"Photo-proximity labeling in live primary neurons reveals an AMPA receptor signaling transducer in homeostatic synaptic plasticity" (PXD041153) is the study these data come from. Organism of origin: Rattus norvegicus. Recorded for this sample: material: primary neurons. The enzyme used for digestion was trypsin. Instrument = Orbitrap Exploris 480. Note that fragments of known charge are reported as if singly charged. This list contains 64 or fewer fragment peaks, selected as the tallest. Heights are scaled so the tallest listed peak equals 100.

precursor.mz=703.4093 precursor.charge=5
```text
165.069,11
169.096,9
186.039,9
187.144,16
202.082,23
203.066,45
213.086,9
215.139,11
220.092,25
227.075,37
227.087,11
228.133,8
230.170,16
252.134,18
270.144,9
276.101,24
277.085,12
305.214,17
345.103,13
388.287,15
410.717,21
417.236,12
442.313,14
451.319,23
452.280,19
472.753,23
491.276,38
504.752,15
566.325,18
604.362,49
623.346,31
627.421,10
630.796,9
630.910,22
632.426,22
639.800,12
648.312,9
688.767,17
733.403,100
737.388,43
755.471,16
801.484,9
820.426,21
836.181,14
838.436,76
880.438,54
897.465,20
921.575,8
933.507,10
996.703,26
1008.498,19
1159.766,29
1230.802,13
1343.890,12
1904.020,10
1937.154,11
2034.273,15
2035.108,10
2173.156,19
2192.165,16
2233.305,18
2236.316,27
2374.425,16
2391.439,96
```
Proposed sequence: [+304.2071]-ADLEM[+15.9949]QIENLK[+304.2071]EELAYLK[+304.2071]K[+304.2071] as its M+2 isotope (confidence 65%); [+304.2071]-ADLEM[+15.9949]QIEN[+0.9840]LK[+304.2071]EELAYLK[+304.2071]K[+304.2071] as its M+1 isotope (confidence 30%)
Deamidation and a 13C precursor both add about 1 Da.
Precursor neutral mass: 3512.010 Da (M+2 peak)
Fragment assignments, assuming the first: whole tag (305.214), y2^2 (442.313), y1 (451.319), b2 (491.276), b3 (604.362), b4 (733.403), y8^2 (801.484), b5 (880.438), y3 (996.703), b6 (1008.498), y4 (1159.766), y5 (1230.802), y6 (1343.890), y9 (2034.273)